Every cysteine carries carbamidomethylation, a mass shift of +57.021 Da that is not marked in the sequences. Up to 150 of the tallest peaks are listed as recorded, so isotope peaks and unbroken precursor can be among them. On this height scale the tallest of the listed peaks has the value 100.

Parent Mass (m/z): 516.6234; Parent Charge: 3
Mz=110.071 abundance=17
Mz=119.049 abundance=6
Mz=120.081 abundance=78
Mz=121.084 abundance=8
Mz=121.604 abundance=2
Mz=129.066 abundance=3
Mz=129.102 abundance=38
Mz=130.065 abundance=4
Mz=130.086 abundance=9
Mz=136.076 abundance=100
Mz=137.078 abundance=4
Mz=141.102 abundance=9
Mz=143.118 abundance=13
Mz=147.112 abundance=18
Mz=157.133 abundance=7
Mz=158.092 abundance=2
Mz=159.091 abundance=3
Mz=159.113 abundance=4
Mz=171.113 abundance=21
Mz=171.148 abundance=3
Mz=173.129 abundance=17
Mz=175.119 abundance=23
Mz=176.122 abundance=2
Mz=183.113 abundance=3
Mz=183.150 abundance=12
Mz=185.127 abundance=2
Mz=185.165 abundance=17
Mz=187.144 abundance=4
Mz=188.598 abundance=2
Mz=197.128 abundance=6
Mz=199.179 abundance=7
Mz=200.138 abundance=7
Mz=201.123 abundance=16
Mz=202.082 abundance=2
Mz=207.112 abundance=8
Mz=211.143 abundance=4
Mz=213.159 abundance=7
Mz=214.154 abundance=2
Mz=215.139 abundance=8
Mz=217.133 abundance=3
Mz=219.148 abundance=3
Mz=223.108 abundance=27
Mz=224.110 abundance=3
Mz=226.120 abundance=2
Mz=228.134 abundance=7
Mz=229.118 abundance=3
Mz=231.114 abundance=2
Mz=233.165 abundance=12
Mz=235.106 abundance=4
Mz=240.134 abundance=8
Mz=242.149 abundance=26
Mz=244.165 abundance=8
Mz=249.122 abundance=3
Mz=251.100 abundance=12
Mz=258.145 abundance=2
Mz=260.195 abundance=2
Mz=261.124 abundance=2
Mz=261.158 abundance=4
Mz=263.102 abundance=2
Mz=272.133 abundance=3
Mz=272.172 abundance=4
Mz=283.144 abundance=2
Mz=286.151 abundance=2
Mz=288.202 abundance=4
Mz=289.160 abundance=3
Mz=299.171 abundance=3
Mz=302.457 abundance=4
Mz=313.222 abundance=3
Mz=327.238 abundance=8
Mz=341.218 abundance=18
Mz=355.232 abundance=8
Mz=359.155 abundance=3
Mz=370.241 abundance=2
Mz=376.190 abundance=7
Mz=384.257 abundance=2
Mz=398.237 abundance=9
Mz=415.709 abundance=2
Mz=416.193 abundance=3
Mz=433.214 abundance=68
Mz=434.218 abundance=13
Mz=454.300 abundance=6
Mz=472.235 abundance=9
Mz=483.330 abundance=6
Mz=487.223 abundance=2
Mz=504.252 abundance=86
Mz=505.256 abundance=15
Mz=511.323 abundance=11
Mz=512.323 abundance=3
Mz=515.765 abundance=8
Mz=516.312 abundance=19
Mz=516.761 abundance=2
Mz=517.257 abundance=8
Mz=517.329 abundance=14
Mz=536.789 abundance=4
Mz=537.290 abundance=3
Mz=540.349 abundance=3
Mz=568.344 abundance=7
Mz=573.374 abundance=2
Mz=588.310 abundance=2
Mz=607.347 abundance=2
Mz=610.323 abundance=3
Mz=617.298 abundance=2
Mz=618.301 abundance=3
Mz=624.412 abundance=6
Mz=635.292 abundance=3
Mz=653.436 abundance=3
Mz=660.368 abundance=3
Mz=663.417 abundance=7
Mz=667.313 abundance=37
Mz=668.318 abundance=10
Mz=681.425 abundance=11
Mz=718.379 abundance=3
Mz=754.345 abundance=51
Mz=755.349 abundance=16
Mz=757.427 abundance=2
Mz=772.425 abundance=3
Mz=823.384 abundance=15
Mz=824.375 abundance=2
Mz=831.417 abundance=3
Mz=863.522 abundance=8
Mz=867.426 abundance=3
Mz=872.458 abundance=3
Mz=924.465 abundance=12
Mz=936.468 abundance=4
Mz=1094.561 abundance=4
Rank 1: IGAIVGLGLSYAGSNR [very strong, 99%]
Modified residues: none; Monoisotopic mass: 1546.8467 Da; Mass error: +1.1 ppm; Matched intensity: 62%; Cleavages seen: 14 of 15; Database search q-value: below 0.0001; Species: Nasonia vitripennis; Measured neutral mass: 1546.848 Da
Marked peaks: 136.08 = imm Y, 504.25 = y5, 433.21 = y4, 754.35 = y7, 667.31 = y6, 223.11 = SY-CO internal, 242.15 = b3, 175.12 = y1, 171.11 = b2, 341.22 = GAIV internal, 185.17 = IV-CO internal, 173.13 = LS-CO internal, 201.12 = LS internal, 755.35 = y7 13C, 505.26 = y5 13C, 434.22 = y4 13C, 143.12 = a2, 251.10 = SY internal, 924.47 = y9, 511.32 = b6, 681.43 = b8, 668.32 = y6 13C, 355.23 = b4, 327.24 = a4, 207.11 = YA-CO internal, 240.13 = GLS-H2O internal, 863.52 = b10-H2O, 157.13 = AI-CO internal, 228.13 = GLG internal, 663.42 = b8-H2O, 376.19 = y3, 213.16 = IV internal, 483.33 = a6, 454.30 = b5, 624.41 = b7, 137.08 = imm Y 13C, 235.11 = YA internal, 1094.56 = y11, 653.44 = a8, 129.07 = GA internal, 416.19 = y4-NH3, 183.11 = LS-H2O internal, 272.13 = y2-NH3, 512.32 = b6 13C, 867.43 = y8, 289.16 = y2, 224.11 = SY-CO internal 13C, 158.09 = y1-NH3, 258.15 = GLS internal, 588.31 = y12-H2O 2+, 487.22 = y5-NH3, 188.60 = y3 2+, 202.08 = SN internal, 214.15 = a3, 185.13 = AI internal, 176.12 = y1 13C

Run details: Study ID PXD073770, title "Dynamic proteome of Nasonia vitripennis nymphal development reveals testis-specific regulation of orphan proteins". The sample was obtained from Nasonia vitripennis. The proteins underwent trypsin digestion. Run on Q Exactive HF.